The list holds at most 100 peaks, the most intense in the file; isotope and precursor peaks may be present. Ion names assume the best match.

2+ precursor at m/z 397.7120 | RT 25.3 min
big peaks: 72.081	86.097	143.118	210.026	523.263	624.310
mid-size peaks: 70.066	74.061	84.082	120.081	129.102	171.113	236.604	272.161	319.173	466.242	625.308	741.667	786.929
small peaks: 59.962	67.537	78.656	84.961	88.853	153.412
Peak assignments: 319.173 is y3 +GSR, 466.242 is y4 +F, 523.263 is y5 +G, 624.310 is y6 +T, 171.113 is b2 +GL, 272.161 is b3 +T, 143.118 is a2, 74.061 is imm(T), 86.097 is imm(L/I), 120.081 is imm(F), 625.308 is y6 iso1
Assignment: GLTGFGSR [moderate, 80%]
Measured neutral mass: 793.409 Da

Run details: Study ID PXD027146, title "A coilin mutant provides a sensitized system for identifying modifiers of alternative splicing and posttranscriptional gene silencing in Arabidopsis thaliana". The sample under study is from Arabidopsis thaliana. Immunoprecipitation-mass spectrometry was used to find proteins that interact with coilin in Arabidopsis. Transgenic seedlings expressing epitope-tagged coilin (coilin-FLAG, FLAG-coilin or coilin-mRed) were used as bait, with anti-FLAG or RFP-trap pull-downs. The sample: strain: Col-0; material: seedlings; time: 2 weeks old. Digested with trypsin. Fragmentation by HCD; spectra measured on Q Exactive.